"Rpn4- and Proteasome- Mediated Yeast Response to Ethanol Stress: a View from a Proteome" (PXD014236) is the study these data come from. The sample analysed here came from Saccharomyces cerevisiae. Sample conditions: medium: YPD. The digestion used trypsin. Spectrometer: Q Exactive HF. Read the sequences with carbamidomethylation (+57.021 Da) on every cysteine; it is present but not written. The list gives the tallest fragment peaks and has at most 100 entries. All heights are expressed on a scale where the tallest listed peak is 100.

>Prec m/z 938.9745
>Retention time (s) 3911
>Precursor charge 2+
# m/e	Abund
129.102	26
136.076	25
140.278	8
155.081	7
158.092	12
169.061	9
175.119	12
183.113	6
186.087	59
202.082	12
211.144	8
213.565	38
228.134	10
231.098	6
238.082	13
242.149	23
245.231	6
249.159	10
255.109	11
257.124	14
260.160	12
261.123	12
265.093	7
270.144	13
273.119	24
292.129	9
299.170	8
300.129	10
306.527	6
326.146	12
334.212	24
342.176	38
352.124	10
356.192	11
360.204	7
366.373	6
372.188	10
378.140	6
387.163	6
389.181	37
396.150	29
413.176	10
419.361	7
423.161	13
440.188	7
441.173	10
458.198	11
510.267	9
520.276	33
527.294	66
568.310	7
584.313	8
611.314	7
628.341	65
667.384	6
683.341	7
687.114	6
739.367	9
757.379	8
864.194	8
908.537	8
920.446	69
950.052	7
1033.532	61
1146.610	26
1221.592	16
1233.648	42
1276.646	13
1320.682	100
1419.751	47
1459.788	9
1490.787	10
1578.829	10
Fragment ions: Imm-Y 136.076, a2 158.092, b2-NH3 169.061, y1 175.119, b2 186.087, int(NS) 202.082, int(ET) 231.098, int(ANS-H2O) 255.109, int(TPA) 270.144, int(ANS) 273.119, b3 300.129, y3-NH3 342.176, int(NSAV) 372.188, b4 387.163, b5-H2O 440.188, b5-NH3 441.173, b5 458.198, y5-NH3 510.267, y5 527.294, y6-NH3 611.314, y6 628.341, y7-H2O 739.367, y7 757.379, y8 920.446, y9 1033.532, y10 1146.610, y11 1233.648, y12 1320.682, y13 1419.751, y14 1490.787
Top hit: NANSAVSSIIYETPAPSR
How sure: high, 99%
Modifications: none
Theoretical neutral mass: 1875.9327 Da
Error: +1.0 ppm
Share of listed intensity explained: 60%
Cleavages seen: 13 of 17
Species: Saccharomyces cerevisiae
Precursor neutral mass: 1875.934 Da